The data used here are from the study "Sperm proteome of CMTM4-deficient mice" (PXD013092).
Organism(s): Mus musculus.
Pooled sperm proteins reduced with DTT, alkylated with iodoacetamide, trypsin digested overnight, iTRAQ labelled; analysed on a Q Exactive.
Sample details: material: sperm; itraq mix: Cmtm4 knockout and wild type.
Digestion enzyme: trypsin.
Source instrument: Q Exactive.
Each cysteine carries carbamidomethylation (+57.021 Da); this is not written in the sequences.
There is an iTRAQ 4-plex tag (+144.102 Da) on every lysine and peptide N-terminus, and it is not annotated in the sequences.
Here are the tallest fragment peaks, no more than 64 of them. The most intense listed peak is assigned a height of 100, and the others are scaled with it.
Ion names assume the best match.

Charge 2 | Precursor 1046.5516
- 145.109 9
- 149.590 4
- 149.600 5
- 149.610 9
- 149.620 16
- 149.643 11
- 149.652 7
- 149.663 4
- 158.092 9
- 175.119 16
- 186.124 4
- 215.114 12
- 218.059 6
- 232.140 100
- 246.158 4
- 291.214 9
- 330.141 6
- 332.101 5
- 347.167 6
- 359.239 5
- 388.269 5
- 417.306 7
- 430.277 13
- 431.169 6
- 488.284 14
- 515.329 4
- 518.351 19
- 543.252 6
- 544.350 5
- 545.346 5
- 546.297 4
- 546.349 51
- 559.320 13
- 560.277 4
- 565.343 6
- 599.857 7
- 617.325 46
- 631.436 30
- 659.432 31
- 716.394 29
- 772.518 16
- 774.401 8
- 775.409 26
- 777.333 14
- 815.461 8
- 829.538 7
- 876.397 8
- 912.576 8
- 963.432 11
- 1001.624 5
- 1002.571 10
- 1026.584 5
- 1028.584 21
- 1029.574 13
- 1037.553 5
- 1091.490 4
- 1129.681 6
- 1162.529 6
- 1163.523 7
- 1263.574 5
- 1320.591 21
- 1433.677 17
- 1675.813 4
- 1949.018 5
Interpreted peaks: y1 +R at 175.119 | y2 +G at 232.140 | y3 +D at 347.167 | y5 +NV at 560.277 | y7 +GC at 777.333 | y8 +V at 876.397 | y9 +S at 963.432 | y10 +Q at 1091.490 | y11 +A at 1162.529 | y12 +T at 1263.574 | y13 +G at 1320.591 | y14 +L at 1433.677 | y16 +EI at 1675.813 | b1 +K at 417.306 | b2 +E at 546.349 | b3 +I at 659.432 | b4 +L at 772.518 | b5 +G at 829.538 | b7 +TA at 1001.624 | b8 +Q at 1129.681 | b8^2 at 565.343 | y1-NH3 at 158.092 | y2-NH3 at 215.114 | y3-NH3 at 330.141 | y5-NH3 at 543.252 | b6-H2O at 912.576 | b9-H2O^2 at 599.857 | a2 at 518.351 | a3 at 631.436 | p-H2O^2 at 1037.553 | int. GC at 218.059 | int. GCN at 332.101 | int. VGCN at 431.169 | intact tag at 145.109 | y11 isotope at 1163.523
Best hit: KEILGTAQSVGCNVDGR
Chance of being right: 99%
Modifications: only the fixed ones
Formula: C81[13C]6H150N26[15N]2O29S
Monoisotopic mass: 2091.0986 Da
Explained intensity: 61%
Bond coverage: 14 of 16
Organism: Mus musculus
Measured neutral mass: 2091.089 Da
Order not shown by the fragments: G11-C12, N13-V14